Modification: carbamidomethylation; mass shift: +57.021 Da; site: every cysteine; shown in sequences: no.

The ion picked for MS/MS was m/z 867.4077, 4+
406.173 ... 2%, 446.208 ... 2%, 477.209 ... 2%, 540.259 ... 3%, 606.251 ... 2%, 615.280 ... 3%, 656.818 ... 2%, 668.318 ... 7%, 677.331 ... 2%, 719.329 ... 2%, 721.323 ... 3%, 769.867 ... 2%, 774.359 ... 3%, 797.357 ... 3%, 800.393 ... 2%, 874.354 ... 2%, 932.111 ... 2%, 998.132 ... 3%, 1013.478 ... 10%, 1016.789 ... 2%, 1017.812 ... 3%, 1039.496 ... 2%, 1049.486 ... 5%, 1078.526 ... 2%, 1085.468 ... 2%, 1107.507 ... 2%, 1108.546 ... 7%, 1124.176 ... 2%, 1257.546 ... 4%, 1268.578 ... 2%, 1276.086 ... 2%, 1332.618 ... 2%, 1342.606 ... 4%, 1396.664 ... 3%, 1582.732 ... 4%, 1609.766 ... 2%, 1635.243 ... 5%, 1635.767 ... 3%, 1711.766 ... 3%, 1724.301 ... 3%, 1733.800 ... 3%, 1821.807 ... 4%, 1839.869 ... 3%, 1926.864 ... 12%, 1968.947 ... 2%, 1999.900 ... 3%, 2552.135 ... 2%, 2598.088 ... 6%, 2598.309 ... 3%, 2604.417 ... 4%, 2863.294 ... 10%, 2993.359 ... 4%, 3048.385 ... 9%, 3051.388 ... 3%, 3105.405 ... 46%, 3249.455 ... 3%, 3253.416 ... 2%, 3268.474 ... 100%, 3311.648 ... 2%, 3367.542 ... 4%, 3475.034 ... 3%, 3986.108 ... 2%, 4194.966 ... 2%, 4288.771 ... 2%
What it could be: {"VVYGGGAAEISCALAVSQEADKCPTLEQYAMR plus a sodium ion in place of a proton (+21.982 Da), site not determined": "90%"}
Peak assignments:
406.173 ... 2% [n/a], 446.208 ... 2% [n/a], 477.209 ... 2% [n/a], 540.259 ... 3% [y4], 606.251 ... 2% [n/a], 615.280 ... 3% [n/a], 656.818 ... 2% [n/a], 668.318 ... 7% [y5], 677.331 ... 2% [n/a], 719.329 ... 2% [n/a], 721.323 ... 3% [n/a], 769.867 ... 2% [n/a], 774.359 ... 3% [n/a], 797.357 ... 3% [y6], 800.393 ... 2% [n/a], 874.354 ... 2% [n/a], 932.111 ... 2% [n/a], 998.132 ... 3% [n/a], 1013.478 ... 10% [y17^2], 1016.789 ... 2% [y28^3], 1017.812 ... 3% [n/a], 1039.496 ... 2% [n/a], 1049.486 ... 5% [n/a], 1078.526 ... 2% [n/a], 1085.468 ... 2% [n/a], 1107.507 ... 2% [n/a], 1108.546 ... 7% [y9], 1124.176 ... 2% [n/a], 1257.546 ... 4% [b13], 1268.578 ... 2% [y10], 1276.086 ... 2% [n/a], 1332.618 ... 2% [n/a], 1342.606 ... 4% [n/a], 1396.664 ... 3% [y11], 1582.732 ... 4% [y13], 1609.766 ... 2% [b17-H2O], 1635.243 ... 5% [n/a], 1635.767 ... 3% [n/a], 1711.766 ... 3% [y14], 1724.301 ... 3% [n/a], 1733.800 ... 3% [parent^2], 1821.807 ... 4% [y15-H2O], 1839.869 ... 3% [n/a], 1926.864 ... 12% [y16], 1968.947 ... 2% [n/a], 1999.900 ... 3% [n/a], 2552.135 ... 2% [n/a], 2598.088 ... 6% [n/a], 2598.309 ... 3% [n/a], 2604.417 ... 4% [n/a], 2863.294 ... 10% [y25], 2993.359 ... 4% [n/a], 3048.385 ... 9% [y28], 3051.388 ... 3% [n/a], 3105.405 ... 46% [y29], 3249.455 ... 3% [n/a], 3253.416 ... 2% [n/a], 3268.474 ... 100% [y30], 3311.648 ... 2% [n/a], 3367.542 ... 4% [y31], 3475.034 ... 3% [n/a], 3986.108 ... 2% [n/a], 4194.966 ... 2% [n/a], 4288.771 ... 2% [n/a]

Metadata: Species: Mus musculus. Sample details: material: sperm from caudal epididymis; time: 8 weeks old; multiplexed genotypes: Tmem232 knockout and wild type. The peptides result from digestion with trypsin. The instrument was timsTOF Pro. These are deconvoluted peaks, so an ion of higher charge, the precursor included, can appear at its 1+ m/z.